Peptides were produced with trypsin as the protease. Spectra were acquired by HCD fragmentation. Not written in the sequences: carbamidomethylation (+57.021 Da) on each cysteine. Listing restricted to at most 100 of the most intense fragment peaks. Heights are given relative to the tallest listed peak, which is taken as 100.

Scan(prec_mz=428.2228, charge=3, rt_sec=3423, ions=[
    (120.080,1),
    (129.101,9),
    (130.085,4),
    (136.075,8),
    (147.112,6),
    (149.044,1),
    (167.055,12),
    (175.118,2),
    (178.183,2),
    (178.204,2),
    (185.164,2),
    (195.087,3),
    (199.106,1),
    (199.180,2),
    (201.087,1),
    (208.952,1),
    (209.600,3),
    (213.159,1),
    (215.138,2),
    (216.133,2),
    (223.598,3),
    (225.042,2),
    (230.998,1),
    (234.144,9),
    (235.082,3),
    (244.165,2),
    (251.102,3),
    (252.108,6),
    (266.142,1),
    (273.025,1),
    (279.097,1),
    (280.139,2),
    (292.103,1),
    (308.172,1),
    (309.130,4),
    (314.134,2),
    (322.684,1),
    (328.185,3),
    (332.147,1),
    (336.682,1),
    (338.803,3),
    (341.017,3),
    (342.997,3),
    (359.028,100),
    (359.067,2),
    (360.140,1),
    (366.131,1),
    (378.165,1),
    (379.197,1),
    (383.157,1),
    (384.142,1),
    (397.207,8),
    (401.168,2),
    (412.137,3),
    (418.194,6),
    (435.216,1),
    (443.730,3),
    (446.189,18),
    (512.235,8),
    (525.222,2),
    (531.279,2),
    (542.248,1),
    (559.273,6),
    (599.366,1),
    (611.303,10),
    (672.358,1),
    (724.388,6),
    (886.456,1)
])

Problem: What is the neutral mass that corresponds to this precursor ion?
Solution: A neutral mass of 1281.647 Da follows from (m/z − 1.00728) × 3.

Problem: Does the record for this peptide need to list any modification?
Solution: No, none.

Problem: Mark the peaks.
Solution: 129.101: y1-H2O, 130.085: y1-NH3, 136.075: Y immonium, 147.112: y1, 199.106: y3++, 216.133: y2-H2O, 223.598: b4++, 234.144: y2, 235.082: b2-NH3, 252.108: b2, 280.139: b5++, 292.103: b3-NH3, 308.172: int. GHI, 309.130: b3, 328.185: int. LVD, 332.147: int. HGH, 336.682: b6++, 366.131: int. DYS, 378.165: int. VDY, 379.197: y3-H2O, 397.207: y3, 418.194: a4, 435.216: b8-NH3++, 443.730: b8++, 446.189: b4, 512.235: y4, 531.279: a5, 542.248: b5-NH3, 559.273: b5, 611.303: y5, 672.358: b6, 724.388: y6, 886.456: b8

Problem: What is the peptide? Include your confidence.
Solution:
1. NHGHILVDYSK, very high, 99%

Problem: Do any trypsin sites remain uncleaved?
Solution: None present.

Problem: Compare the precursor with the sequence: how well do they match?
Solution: The theoretical value, m/z 428.2228, yields a relative error of 0.0 ppm.

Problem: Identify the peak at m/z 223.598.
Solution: The ion observed at m/z 223.598 is b4++. It represents the first 4 residues (NHGH), charge 2+.

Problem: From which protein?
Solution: Glucose-6-phosphate isomerase (GPI, P06744), residues 47 to 57.